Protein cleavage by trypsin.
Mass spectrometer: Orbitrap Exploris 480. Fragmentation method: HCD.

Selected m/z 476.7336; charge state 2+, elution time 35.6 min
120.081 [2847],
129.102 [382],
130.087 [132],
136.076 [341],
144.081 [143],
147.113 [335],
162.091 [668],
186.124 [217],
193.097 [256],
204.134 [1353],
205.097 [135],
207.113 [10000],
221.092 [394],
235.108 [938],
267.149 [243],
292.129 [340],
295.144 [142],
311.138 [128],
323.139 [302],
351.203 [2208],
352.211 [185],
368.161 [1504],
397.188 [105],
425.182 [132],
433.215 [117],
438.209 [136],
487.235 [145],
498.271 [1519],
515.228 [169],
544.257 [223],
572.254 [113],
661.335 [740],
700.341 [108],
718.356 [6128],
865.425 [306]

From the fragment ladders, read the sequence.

With a charge of 2+, the precursor at m/z 476.7336 amounts to 951.453 Da as a neutral molecule.

y series, read from the C-terminus, starting from water plus a proton (19.018):
y1 147.113: +128.095 = K
y2 204.134: +57.021 = G
y3 351.203: +147.069 = F
y4 498.271: +147.068 = F
y5 661.335: +163.064 = Y
y6 718.356: +57.021 = G
y7 865.425: +147.069 = F
From the last y ion up to MH+: 87.03 = S

b ladder (N-terminus first), start = proton (1.007):
b2 235.108: +234.101 = a gap (could be A + Y, or F + S, or H + P, in either order)
b3 292.129: +57.021 = G

The peptide that matches is SFGYFFGK, with a calculated mass of 951.449 Da.

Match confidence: 99%
Fragment annotation:
120.081	imm F
129.102	y(1)-H2O
130.087	y(1)-NH3
136.076	imm Y
147.113	y(1)
186.124	y(2)-H2O
193.097	int(GY-CO)
204.134	y(2)
205.097	int(FG)
207.113	a(2)
221.092	int(GY)
235.108	b(2)
267.149	int(FF-CO)
292.129	b(3)
295.144	int(FF)
311.138	int(YF)
351.203	y(3)
368.161	int(FGY)
433.215	y(7)^2
498.271	y(4)
515.228	int(FGYF)
661.335	y(5)
718.356	y(6)
865.425	y(7)